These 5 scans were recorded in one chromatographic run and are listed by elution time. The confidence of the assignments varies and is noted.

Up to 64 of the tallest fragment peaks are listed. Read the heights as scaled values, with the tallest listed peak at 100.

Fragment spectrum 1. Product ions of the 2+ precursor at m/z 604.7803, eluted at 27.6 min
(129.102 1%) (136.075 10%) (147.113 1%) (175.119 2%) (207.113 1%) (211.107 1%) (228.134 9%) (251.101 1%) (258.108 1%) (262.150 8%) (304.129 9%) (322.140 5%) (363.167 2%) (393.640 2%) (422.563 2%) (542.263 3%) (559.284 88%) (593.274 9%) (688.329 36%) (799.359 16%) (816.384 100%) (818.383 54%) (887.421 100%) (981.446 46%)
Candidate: ASYAQQ[+0.9840]PAESR, probability 99%
Explained peaks: 136.075 imm. Y, 175.119 y1, 251.101 int(SY), 258.108 int(QQ[+0.9840]), 262.150 y2, 304.129 b3-H2O, 322.140 b3, 363.167 int(YAQ), 559.284 y5, 688.329 y6, 799.359 y7-NH3, 816.384 y7, 887.421 y8

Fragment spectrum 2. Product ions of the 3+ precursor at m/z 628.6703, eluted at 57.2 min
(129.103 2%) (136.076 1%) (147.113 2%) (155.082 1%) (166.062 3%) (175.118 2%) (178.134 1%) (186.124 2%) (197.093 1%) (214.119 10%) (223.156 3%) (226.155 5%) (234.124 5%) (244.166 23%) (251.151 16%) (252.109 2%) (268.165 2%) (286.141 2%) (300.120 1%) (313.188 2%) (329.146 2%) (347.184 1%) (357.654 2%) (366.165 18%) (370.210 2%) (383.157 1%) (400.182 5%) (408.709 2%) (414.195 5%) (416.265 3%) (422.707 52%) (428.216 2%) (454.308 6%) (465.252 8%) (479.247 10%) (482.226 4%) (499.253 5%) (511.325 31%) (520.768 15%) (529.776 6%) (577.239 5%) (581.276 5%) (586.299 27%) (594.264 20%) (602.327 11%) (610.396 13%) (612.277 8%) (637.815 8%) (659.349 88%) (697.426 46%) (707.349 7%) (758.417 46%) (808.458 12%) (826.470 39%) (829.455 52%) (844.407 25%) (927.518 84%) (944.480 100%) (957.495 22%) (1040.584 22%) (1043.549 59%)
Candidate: LHIN[+0.9840]HNNLTESVGPLPK, probability 45%; alternatively LHINHNN[+0.9840]LTESVGPLPK, probability 35%; alternatively LHINHN[+0.9840]NLTESVGPLPK, probability 20%
Positional isomers that this scan does not fully resolve.
Explained peaks (top candidate): 129.103 y1-H2O, 147.113 y1, 155.082 int(GP), 223.156 a2, 226.155 y2-H2O, 244.166 y2, 251.151 b2, 252.109 int(HN), 268.165 int(GPL), 414.195 b7-NH3^2, 422.707 b7^2, 454.308 y4, 479.247 b8^2, 511.325 y5, 520.768 b9-H2O^2, 529.776 b9^2, 610.396 y6, 637.815 b11^2, 697.426 y7, 707.349 b13-NH3^2, 808.458 y8-H2O, 826.470 y8, 844.407 b7, 927.518 y9, 957.495 b8

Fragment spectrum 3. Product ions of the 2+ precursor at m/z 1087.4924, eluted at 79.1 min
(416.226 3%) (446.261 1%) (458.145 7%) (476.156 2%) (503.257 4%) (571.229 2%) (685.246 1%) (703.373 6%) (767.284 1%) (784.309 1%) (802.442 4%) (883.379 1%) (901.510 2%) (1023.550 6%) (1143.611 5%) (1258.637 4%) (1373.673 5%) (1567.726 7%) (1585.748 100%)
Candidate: [+43.0058]-C[+57.0215]GNTIPDDDNQVVSLSPGSR, probability 85%; alternatively none of these, probability 15%
Explained peaks: 416.226 y4, 458.145 b4-H2O, 476.156 b4, 503.257 y5, 571.229 b5-H2O, 685.246 int(PDDDNQ), 703.373 y7, 802.442 y8, 901.510 y9, 1143.611 y11, 1258.637 y12, 1373.673 y13, 1567.726 y15-H2O, 1585.748 y15

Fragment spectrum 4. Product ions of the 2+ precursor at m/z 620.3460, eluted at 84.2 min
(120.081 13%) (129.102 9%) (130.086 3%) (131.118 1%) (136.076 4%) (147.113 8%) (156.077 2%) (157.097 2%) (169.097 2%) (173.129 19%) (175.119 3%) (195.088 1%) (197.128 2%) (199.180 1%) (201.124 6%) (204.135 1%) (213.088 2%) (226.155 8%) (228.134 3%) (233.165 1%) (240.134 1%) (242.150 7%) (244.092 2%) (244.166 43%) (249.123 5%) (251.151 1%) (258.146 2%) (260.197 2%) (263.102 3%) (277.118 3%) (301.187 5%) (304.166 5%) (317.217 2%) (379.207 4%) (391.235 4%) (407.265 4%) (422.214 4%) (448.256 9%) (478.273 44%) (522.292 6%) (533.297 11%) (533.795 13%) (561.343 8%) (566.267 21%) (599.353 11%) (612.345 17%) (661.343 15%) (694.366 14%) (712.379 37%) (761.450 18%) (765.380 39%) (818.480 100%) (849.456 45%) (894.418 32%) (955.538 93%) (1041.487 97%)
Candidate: [+43.0058]-LQHGSILGFPK, probability 90%
Explained peaks: 120.081 imm. F, 129.102 a1, 130.086 y1-NH3, 147.113 y1, 157.097 b1, 173.129 int(SI-CO), 195.088 int(HG), 201.124 int(SI), 226.155 y2-H2O, 240.134 int(GSI-H2O), 244.166 y2, 258.146 int(GSI), 391.235 y3, 422.214 b3, 448.256 y4, 478.273 y9^2, 533.297 y10-H2O^2, 533.795 y10-NH3^2, 561.343 y5, 566.267 b5, 661.343 b6-H2O, 761.450 y7, 818.480 y8, 849.456 b8, 955.538 y9

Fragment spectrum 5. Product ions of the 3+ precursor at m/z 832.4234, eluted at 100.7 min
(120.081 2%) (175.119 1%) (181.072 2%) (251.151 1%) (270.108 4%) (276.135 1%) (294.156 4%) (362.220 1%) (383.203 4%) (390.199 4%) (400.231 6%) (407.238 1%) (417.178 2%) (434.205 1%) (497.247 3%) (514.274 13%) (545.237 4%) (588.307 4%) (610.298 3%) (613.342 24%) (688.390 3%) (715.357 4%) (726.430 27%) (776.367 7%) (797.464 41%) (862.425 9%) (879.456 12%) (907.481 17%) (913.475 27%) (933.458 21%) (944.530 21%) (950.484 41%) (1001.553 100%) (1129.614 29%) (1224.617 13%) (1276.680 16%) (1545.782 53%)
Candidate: [+43.0058]-HLISTHFAPGDFQGFALVNPQR, probability 90%
Explained peaks: 120.081 imm. F, 175.119 y1, 181.072 b1, 270.108 int(PGD), 276.135 int(FQ), 294.156 b2, 383.203 y3-NH3, 400.231 y3, 407.238 b3, 417.178 int(PGDF), 497.247 y4-NH3, 514.274 y4, 545.237 int(PGDFQ), 610.298 b11^2, 613.342 y5, 726.430 y6, 776.367 b14^2, 797.464 y7, 879.456 b7, 933.458 b17-NH3^2, 944.530 y8, 950.484 b8, 1001.553 y9, 1129.614 y10, 1276.680 y11, 1545.782 y14

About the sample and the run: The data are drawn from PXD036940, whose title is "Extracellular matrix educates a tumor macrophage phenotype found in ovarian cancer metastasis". Source organism: Homo sapiens. The sample: clinical group: ovarian cancer metastasis; extract: ECM enrichment, urea solubilization, trypsin digest. Cleavage enzyme: trypsin. The mass spectrometer was Q Exactive.